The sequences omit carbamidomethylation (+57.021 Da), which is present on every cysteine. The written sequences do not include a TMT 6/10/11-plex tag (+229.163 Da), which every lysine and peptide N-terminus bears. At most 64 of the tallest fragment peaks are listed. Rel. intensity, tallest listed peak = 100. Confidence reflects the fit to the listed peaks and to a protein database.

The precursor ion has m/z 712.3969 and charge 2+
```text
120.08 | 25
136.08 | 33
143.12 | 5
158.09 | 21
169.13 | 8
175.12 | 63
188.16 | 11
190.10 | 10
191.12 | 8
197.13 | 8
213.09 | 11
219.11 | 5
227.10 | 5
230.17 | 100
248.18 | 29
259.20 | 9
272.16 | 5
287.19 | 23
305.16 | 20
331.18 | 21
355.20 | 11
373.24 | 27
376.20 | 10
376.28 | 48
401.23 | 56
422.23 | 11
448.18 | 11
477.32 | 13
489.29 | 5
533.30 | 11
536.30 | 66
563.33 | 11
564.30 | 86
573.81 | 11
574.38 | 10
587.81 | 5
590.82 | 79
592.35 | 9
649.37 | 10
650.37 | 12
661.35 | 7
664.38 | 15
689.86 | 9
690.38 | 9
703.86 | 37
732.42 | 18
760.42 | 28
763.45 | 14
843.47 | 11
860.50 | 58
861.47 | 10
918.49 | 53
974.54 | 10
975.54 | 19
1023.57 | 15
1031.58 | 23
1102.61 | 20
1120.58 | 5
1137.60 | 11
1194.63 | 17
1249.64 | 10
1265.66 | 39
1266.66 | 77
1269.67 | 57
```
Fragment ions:
  175.12 y1
  563.33 y5
  664.38 y6
  763.45 y7
  860.50 y8
  1023.57 y9
  1137.60 y10
  287.19 b1
  401.23 b2
  564.30 b3
  661.35 b4
  760.42 b5
  861.47 b6
  918.49 b7
  1031.58 b8
  1102.61 b9
  158.09 y1-NH3
  305.16 y2-NH3
  376.20 y3-NH3
  489.29 y4-NH3
  1120.58 y10-NH3
  259.20 a1
  373.24 a2
  536.30 a3
  732.42 a5
  169.13 internal PV-CO
  191.12 internal AF-CO
  197.13 internal PV
  219.11 internal AF
  272.16 internal TGL
  355.20 internal PVTG
  120.08 immonium F
  136.08 immonium Y
  230.17 whole tag
Peptide call: GNYPVTGLAFR (0.99)
Calculated mass: 1422.7822 Da
Backbone bonds with an ion: 10 of 10
Source protein: Vacuolar protein sorting-associated protein 11 homolog (VPS11, Q9H270)
Protein's organism: Homo sapiens

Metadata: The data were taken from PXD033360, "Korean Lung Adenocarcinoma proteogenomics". Sample from Homo sapiens. Sample conditions: material: lung tissue; clinical group: never-smoker lung adenocarcinoma without EGFR or ALK alteration; extract: tryptic peptides, high-pH reversed-phase fraction, global proteome; fraction: 7. The peptides come from proteins digested with trypsin. Instrument used: Q Exactive. Fragmentation used: HCD.